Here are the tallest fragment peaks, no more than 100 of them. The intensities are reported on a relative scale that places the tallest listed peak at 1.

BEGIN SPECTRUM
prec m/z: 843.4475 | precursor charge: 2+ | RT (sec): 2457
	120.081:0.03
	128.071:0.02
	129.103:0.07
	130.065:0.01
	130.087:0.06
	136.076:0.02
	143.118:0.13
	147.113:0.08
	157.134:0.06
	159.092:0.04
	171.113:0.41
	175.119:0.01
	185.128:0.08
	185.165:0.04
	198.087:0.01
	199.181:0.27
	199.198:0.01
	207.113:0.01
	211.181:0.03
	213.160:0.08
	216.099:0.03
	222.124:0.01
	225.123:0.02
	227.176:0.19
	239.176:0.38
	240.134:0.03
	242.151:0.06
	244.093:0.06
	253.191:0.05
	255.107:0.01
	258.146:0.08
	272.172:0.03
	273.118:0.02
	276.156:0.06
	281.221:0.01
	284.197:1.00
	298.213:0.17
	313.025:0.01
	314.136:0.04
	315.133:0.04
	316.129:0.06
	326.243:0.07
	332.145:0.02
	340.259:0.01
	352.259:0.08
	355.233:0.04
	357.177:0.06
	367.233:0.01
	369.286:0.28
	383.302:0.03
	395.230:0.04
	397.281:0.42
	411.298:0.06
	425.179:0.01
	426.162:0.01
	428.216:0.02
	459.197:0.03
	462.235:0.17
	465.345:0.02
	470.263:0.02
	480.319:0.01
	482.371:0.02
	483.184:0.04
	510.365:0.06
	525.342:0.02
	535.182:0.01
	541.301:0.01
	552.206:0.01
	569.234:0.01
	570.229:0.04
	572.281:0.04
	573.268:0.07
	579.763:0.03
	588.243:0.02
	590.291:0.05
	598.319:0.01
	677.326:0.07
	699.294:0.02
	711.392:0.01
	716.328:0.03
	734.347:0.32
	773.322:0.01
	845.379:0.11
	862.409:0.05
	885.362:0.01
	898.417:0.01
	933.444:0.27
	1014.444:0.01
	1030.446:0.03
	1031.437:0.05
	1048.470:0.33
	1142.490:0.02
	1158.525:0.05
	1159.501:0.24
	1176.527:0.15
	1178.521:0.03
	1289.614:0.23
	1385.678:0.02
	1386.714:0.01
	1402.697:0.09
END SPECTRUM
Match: VAIIIQDAQGSQWEK [firm, 99%]
Modified residues: none
Molecular formula: C75H120N20O24
Precursor mass error: +1.2 ppm
Matched intensity: 80%
Backbone bonds with an ion: 13 of 14
Source protein: Interleukin-4 receptor subunit alpha (IL4R, P24394)
Measured neutral mass: 1684.880 Da
Labelled peaks:
- b3, 284.197
- b4, 397.281
- b2, 171.113
- y9, 1048.470
- y6, 734.347
- a4, 369.286
- int(II-CO), 199.181
- y8, 933.444
- y10-NH3, 1159.501
- y11, 1289.614
- int(II), 227.176
- int(AII), 298.213
- y3, 462.235
- y10, 1176.527
- a2, 143.118
- y7-NH3, 845.379
- y12, 1402.697
- int(AI), 185.128
- y2-H2O, 258.146
- y1, 147.113
- y5, 677.326
- y1-H2O, 129.103
- y4-NH3, 573.268
- int(QD), 244.093
- y2, 276.156
- int(AIII), 411.298
- y1-NH3, 130.087
- int(IQ), 242.151
- int(AI-CO), 157.134
- b5, 510.365
- int(WE), 316.129
- int(IQD), 357.177
- y4, 590.291
- y10-H2O, 1158.525
- y7, 862.409
- y9-NH3, 1031.437
- imm W, 159.092
- y4-H2O, 572.281
- int(IIQ), 355.233
- int(QDA), 315.133
- int(GSQW), 459.197
- int(SQ), 216.099
- y10-H2O^2, 579.763
- int(IIQD), 470.263
- int(QGS), 273.118
- y12-NH3, 1385.678
- a5, 482.371
- int(IQDA), 428.216
- int(QGS-H2O), 255.107
- int(III), 340.259
- int(SQ-H2O), 198.087

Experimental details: Source species: Homo sapiens. Fragment ions were generated by HCD.